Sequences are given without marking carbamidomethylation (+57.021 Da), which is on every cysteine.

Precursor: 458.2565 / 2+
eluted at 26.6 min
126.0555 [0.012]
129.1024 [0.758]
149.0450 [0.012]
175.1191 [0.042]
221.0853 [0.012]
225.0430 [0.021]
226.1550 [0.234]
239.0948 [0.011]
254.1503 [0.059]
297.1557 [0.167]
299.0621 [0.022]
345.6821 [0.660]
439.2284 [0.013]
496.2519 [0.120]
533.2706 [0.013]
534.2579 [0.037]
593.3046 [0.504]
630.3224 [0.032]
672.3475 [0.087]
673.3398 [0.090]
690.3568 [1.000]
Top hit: PKPPGYTR
Chance of being right: 0.99
Mods: none
Chemical formula: C42H66N12O11
Theoretical neutral mass: 914.4974 Da
Precursor error: +1.1 ppm
Explained intensity: 72%
Protein: Metallophosphoesterase domain-containing protein 1 (MPPED1, O15442)
Observed mass: 914.498 Da
Peak identities:
y1	175.1191
b2	226.1550
y5++	297.1557
y6++	345.6821
y3	439.2284
y4	496.2519
y5	593.3046
y6-H2O	672.3475
y6	690.3568

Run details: Sample origin: Homo sapiens. Which fragmentation method? HCD.